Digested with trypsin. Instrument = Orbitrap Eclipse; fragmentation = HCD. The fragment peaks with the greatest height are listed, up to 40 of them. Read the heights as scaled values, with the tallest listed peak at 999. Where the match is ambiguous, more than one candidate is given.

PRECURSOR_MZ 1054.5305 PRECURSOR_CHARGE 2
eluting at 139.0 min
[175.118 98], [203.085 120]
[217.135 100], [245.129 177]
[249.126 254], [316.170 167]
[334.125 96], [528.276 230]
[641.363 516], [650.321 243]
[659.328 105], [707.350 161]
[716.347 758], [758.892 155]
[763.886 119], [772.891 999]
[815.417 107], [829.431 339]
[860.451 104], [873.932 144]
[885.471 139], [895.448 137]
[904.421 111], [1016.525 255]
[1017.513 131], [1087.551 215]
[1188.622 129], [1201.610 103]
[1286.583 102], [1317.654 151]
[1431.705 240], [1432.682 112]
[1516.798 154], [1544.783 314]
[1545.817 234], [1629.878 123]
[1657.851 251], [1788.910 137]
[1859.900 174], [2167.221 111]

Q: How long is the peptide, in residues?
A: Residue count: 18.

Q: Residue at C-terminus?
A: Valine (V)

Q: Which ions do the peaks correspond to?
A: 249.126 y2 +MV, 528.276 b4, 641.363 b5 +L, 885.471 b7 +PF, 1016.525 b8 +M, 1087.551 b9 +A, 1188.622 b10 +T, 1317.654 b11 +E, 659.328 b11^2, 1431.705 b12 +N, 716.347 b12^2, 1544.783 b13 +I, 772.891 b13^2, 1657.851 b14 +I, 829.431 b14^2, 1788.910 b15 +M, 650.321 b11-H2O^2, 707.350 b12-H2O^2, 763.886 b13-H2O^2, 203.085 internal MA, 217.135 internal PF-CO, 245.129 internal PF, 316.170 internal IMA, 334.125 internal MAM

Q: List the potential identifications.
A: IREELPFMATENIIMAMV (99%)

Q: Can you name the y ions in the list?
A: y2.

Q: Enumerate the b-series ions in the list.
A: b4, b5, b7, b8, b9, b10, b11, b12, b13, b14 and b15.

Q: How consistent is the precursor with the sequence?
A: The expected m/z is 1054.5331, making the error -2.4 ppm.